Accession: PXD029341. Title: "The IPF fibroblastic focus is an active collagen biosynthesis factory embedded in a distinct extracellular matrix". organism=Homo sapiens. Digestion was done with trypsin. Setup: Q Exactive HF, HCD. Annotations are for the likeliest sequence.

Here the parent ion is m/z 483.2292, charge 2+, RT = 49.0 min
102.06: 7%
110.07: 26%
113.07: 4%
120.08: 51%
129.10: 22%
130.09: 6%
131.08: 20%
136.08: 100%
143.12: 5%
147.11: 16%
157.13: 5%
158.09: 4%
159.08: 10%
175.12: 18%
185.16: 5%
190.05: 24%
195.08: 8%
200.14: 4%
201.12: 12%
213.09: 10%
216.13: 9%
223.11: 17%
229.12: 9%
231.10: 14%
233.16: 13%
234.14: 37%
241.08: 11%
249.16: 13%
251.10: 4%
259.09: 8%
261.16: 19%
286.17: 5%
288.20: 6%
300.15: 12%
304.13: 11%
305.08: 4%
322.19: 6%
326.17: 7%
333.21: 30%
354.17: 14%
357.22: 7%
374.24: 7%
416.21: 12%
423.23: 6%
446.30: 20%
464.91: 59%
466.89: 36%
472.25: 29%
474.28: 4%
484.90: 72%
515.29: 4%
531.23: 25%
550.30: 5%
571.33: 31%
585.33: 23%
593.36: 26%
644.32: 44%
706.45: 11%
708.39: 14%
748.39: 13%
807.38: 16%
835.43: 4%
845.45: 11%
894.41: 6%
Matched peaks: 131.08 a2; 158.09 y1-NH3; 159.08 b2; 175.12 y1; 288.20 y2; 474.28 y3; 807.38 y6; 894.41 y7
Putative peptide: ASM[+15.9949]ADWLR, 0.85
Molecular formula: C41H64N12O13S
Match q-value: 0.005
Neutral mass: 964.444 Da
Order not shown by the fragments: M3-D5